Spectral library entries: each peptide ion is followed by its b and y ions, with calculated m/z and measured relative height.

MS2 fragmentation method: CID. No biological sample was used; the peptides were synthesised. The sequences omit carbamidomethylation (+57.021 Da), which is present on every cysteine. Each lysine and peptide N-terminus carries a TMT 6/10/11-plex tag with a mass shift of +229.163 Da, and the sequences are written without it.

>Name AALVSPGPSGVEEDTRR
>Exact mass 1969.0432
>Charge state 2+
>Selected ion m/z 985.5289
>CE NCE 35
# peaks
301.207/134 b1;
331.220/10 y2;
372.244/412 b2;
432.268/412 y3;
481.239/10 y8 2+;
485.328/773 b3;
547.295/134 y4;
584.397/855 b4;
601.792/31 y11 2+;
650.318/31 y12 2+;
671.429/793 b5;
676.337/165 y5;
693.834/41 y13 2+;
743.368/72 y14 2+;
768.482/51 b6;
799.910/103 y15 2+;
805.380/41 y6;
825.503/144 b7;
835.429/144 y16 2+;
898.473/886 b16 2+;
904.448/31 y7;
922.556/21 b8;
961.470/144 y8;
1009.588/62 b9;
1048.502/21 y9;
1066.609/31 b10;
1145.555/62 y10;
1165.678/72 b11;
1202.576/72 y11;
1294.720/309 b12;
1299.629/288 y12;
1386.661/206 y13;
1423.763/268 b13;
1485.729/72 y14;
1538.790/999 b14;
1598.813/31 y15;
1639.838/21 b15;
1669.850/21 y16;
1795.939/608 b16
//

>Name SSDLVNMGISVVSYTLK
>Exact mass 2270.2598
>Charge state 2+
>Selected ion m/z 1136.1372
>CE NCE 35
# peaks
376.276/260 y1;
404.234/20 b2;
489.360/160 y2;
519.261/999 b3;
590.407/290 y3;
632.345/450 b4;
731.414/599 b5;
753.471/290 y4;
770.934/20 y12 2+;
840.503/709 y5;
845.457/639 b6;
934.524/60 y15 2+;
939.571/659 y6;
976.497/529 b7;
978.040/30 y16 2+;
1033.519/649 b8;
1038.640/250 y7;
1125.672/310 y8;
1146.603/230 b9;
1233.635/280 b10;
1238.756/150 y9;
1295.777/639 y10;
1332.703/220 b11;
1426.818/230 y11;
1431.771/360 b12;
1518.803/40 b13;
1540.861/539 y12;
1639.929/180 y13;
1681.867/30 b14;
1753.013/390 y14;
1782.915/60 b15;
1868.040/20 y15;
1895.999/70 b16;
1955.072/40 y16
//

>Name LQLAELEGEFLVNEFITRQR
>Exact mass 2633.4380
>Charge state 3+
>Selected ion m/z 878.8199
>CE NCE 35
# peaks
303.178/54 y2;
343.254/214 b1;
410.743/285 y6 2+;
459.279/18 y3;
471.313/357 b2;
475.264/36 y7 2+;
532.286/54 y8 2+;
560.326/36 y4;
581.820/89 y9 2+;
584.397/285 b3;
638.362/71 y10 2+;
655.434/357 b4;
673.410/36 y5;
711.896/357 y11 2+;
776.418/54 y12 2+;
784.477/856 b5;
804.928/785 y13 2+;
820.479/89 y6;
869.450/54 y14 2+;
897.561/339 b6;
925.992/678 y15 2+;
949.521/18 y7;
990.513/232 y16 2+;
1026.031/268 y17 2+;
1026.603/999 b7;
1063.564/71 y8;
1082.573/553 y18 2+;
1083.625/357 b8;
1146.603/999 y19 2+;
1162.633/54 y9;
1166.641/250 b18 2+;
1212.667/482 b9;
1230.670/250 b19 2+;
1359.736/161 b10;
1472.820/107 b11;
1571.888/71 b12;
1608.849/18 y13;
1814.974/54 b14
//

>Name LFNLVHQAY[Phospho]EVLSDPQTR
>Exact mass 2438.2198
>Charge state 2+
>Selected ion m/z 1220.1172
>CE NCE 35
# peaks
343.254/20 b1;
490.323/90 b2;
501.278/999 y4;
522.770/20 y9 2+;
604.366/100 b3;
616.305/40 y5;
679.803/20 y11 2+;
698.355/30 b9 2+;
703.337/80 y6;
717.450/180 b4;
743.832/10 y12 2+;
812.362/30 y13 2+;
816.518/340 b5;
861.896/30 y14 2+;
912.468/20 b13 2+;
915.489/80 y8;
918.438/100 y15 2+;
953.577/190 b6;
969.982/40 b14 2+;
975.459/110 y16 2+;
1018.508/70 b15 2+;
1044.532/140 y9;
1048.994/90 y17 2+;
1081.636/180 b7;
1082.537/120 b16 2+;
1152.673/170 b8;
1287.562/70 y10;
1358.599/110 y11;
1395.702/70 b9;
1486.657/20 y12;
1524.745/90 b10;
1623.813/360 b11;
1722.785/70 y14;
1736.897/120 b12;
1823.929/40 b13;
1835.869/60 y15;
1938.956/699 b14;
1949.912/30 y16
//